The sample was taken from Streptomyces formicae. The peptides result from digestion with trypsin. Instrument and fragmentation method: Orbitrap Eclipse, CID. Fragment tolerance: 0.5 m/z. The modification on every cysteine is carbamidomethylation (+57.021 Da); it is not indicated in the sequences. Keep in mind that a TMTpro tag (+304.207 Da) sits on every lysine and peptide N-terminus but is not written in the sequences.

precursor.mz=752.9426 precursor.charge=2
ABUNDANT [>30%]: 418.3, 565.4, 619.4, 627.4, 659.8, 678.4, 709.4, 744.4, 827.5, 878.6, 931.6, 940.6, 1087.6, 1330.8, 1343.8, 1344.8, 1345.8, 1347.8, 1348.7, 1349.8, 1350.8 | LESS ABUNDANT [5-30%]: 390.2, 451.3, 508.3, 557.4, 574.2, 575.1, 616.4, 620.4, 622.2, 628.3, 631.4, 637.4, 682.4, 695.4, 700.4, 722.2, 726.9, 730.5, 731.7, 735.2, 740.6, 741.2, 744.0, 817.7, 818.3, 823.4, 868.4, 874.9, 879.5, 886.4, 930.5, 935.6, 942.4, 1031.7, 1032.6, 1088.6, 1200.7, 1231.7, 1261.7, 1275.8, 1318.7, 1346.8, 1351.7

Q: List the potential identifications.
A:
  LFLAEGPQAVR - almost certain, 99%

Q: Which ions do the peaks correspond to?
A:
mz,ion
627.4,y6
1087.6,y10
878.6,b5
418.3,b1
678.4,b3
940.6,y9
744.4,precursor-H2O++
827.5,y8
565.4,b2
1330.8,b10
935.6,b6
1032.6,b7
1088.6,y10 iso1
879.5,b5 iso1
628.3,y6 iso1
1231.7,b9

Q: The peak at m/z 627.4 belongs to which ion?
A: The ion y6 gives the peak at m/z 627.4; it corresponds to the last 6 residues (GPQAVR), charge 1+.